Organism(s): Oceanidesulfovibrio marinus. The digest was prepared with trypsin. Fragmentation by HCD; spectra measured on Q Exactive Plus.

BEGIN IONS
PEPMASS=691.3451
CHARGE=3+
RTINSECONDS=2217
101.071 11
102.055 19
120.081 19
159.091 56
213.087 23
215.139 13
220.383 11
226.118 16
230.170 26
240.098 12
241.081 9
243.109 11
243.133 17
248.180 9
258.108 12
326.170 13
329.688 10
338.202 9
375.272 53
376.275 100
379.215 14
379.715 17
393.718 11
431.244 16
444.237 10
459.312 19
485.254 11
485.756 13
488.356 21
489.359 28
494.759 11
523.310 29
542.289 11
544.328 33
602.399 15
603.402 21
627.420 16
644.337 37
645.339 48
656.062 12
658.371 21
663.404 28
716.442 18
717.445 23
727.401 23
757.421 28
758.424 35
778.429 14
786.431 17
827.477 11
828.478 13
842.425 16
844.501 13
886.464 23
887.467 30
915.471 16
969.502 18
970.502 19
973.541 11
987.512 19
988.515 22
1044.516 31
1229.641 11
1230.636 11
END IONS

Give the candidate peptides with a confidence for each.
[TMT6plex]-SGGLNQEEWDGFM[Oxidation]K[TMT6plex] - confident, 99%

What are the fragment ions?
101.071: immonium Q, 102.055: immonium E, 120.081: immonium F, 159.091: immonium W, 230.170: intact tag, 376.275: y1, 431.244: b3, 459.312: y2-CH4SO, 523.310: y2, 544.328: b4, 658.371: b5, 663.404: y4-CH4SO, 727.401: y4, 778.429: y5-CH4SO, 786.431: b6, 842.425: y5, 915.471: b7, 1044.516: b8